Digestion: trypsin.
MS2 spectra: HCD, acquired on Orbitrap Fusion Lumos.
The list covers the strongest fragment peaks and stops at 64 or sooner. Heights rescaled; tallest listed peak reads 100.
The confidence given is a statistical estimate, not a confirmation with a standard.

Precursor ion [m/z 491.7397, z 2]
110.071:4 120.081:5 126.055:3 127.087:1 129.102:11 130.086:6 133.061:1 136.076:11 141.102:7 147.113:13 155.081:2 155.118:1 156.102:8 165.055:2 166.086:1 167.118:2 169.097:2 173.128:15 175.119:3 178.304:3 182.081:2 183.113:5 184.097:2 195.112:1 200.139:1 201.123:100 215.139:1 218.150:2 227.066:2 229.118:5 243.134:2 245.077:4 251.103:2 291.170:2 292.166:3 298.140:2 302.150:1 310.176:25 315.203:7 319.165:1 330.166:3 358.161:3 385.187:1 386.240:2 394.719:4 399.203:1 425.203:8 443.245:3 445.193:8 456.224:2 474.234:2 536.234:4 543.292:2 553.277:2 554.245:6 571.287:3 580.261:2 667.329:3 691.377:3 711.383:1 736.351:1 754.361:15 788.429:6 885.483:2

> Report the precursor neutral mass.
With 1.00728 as the proton mass, (m/z − 1.00728) × 2 = 981.465 Da.

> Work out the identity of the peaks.
147.11 = y(1) | 310.18 = y(2) | 425.20 = y(3) | 554.25 = y(4) | 667.33 = y(5) | 754.36 = y(6) | 229.12 = b(2) | 129.10 = y(1)-H2O | 130.09 = y(1)-NH3 | 292.17 = y(2)-H2O | 536.23 = y(4)-H2O | 736.35 = y(6)-H2O | 298.14 = b(3)-H2O | 201.12 = a(2) | 215.14 = int. LE-CO | 227.07 = int. ED-H2O | 243.13 = int. LE | 245.08 = int. ED | 330.17 = int. SLE | 358.16 = int. LED | 445.19 = int. SLED | 136.08 = imm Y

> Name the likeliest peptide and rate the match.
DISLEDYK
Match probability: 99%

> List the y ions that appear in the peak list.
y1, y2, y3, y4, y5 and y6.